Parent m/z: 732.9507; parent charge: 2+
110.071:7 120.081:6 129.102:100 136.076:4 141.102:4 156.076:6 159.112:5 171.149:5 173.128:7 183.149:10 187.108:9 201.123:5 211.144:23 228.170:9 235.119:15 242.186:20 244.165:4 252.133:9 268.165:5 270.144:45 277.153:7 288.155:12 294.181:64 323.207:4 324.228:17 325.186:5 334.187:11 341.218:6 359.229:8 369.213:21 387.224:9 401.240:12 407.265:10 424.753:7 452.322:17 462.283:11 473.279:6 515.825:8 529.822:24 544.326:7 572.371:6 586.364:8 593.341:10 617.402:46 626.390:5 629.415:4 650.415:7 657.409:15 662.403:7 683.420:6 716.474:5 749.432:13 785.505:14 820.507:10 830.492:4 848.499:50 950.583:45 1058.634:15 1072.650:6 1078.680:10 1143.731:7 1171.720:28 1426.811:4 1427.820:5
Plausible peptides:
1. VSTVKPHVPLIKF (high)
Elemental formula: C71H117N17O16
Calculated mass: 1463.8864 Da
Precursor error: +0.3 ppm
Backbone bonds with an ion: 11 of 12
From protein: Uncharacterized protein LOC113468189 (LOC113468189, A0A3Q0IWZ0)
Protein positions: 10-22
Organism: Diaphorina citri
Precursor neutral mass: 1463.887 Da
Peak assignments: H immonium = 110.071; F immonium = 120.081; a2 = 159.112; internal TV-CO = 173.128; internal PL-CO = 183.149; b2 = 187.108; internal TV = 201.123; internal PL = 211.144; internal VK = 228.170; internal PH = 235.119; internal IK = 242.186; b3-H2O = 270.144; y2-NH3 = 277.153; b3 = 288.155; y2 = 294.181; internal PLI = 324.228; internal PHV = 334.187; a4 = 359.229; b4-H2O = 369.213; b4 = 387.224; y3 = 407.265; b8(2+) = 424.753; internal PLIK = 452.322; internal VKPH = 462.283; b9(2+) = 473.279; b10(2+) = 529.822; internal PHVPL = 544.326; b11(2+) = 586.364; y5 = 617.402; b12(2+) = 650.415; internal PHVPLI = 657.409; y12(2+) = 683.420; y6 = 716.474; b7 = 749.432; a8 = 820.507; b8-H2O = 830.492; b8 = 848.499; y8 = 950.583; b10 = 1058.634; y9 = 1078.680; a11 = 1143.731; b11 = 1171.720

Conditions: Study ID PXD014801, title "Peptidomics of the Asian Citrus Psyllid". Species sampled: Diaphorina citri. Enzyme: none (no digestion step). Instrument of acquisition: Orbitrap Fusion Lumos.